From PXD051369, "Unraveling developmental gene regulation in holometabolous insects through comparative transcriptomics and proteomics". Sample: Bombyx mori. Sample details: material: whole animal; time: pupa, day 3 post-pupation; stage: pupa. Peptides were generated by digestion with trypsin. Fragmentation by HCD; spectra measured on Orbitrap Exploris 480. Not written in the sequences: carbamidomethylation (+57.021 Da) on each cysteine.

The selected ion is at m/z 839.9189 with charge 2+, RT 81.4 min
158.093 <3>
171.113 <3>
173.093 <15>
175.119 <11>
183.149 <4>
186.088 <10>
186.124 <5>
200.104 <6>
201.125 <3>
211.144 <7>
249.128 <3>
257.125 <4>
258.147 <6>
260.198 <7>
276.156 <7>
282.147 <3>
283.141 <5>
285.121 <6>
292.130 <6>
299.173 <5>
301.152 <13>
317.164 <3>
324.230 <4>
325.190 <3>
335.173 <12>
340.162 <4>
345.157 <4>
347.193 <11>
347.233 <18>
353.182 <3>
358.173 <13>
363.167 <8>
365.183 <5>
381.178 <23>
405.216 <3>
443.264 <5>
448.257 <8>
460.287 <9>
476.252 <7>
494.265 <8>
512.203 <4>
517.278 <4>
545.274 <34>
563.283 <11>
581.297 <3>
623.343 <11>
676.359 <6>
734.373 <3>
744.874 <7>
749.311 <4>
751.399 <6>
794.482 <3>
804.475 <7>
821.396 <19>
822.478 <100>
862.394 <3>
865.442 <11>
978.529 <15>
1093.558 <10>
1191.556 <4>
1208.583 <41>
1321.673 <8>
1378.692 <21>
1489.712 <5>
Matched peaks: 173.093 b2, 257.125 AQG internal, 258.147 y2-18, 276.156 y2, 283.141 b3-18, 299.173 QGL internal, 301.152 b3, 340.162 b4-18, 347.193 y3, 358.173 b4, 405.216 QYL internal, 476.252 QYLA internal, 623.343 y5, 734.373 y6-17, 744.874 y13-18(2+), 751.399 y6, 865.442 y7, 978.529 y8, 1093.558 y9, 1191.556 y10-17, 1208.583 y10, 1321.673 y11, 1378.692 y12, 1489.712 y13-17
Candidate: TAQGLN[+0.9840]DLNQYLAEK (prob. 99%)
Formula: C72H115N19O27
Theoretical neutral mass: 1677.8210 Da
Mass error: +1.3 ppm
Share of listed intensity explained: 38%
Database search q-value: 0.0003
Protein's organism: Bombyx mori
Neutral mass: 1677.823 Da
Order not fixed by the main ion series: T1-A2, Y11-L12, E14-K15